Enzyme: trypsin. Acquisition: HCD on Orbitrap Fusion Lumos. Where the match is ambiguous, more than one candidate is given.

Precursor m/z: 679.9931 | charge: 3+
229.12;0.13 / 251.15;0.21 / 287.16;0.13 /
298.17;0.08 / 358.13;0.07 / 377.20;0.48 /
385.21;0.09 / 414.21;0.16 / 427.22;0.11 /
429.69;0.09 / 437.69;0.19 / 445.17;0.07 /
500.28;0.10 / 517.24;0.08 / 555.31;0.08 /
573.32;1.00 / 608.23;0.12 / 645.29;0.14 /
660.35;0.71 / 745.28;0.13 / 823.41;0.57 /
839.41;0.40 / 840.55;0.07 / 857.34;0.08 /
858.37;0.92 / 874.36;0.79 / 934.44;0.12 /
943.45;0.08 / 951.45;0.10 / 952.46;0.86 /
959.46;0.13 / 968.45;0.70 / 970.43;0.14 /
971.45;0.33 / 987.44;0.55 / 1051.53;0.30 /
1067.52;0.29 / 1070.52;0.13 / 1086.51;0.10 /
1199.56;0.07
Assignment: no peptide assigned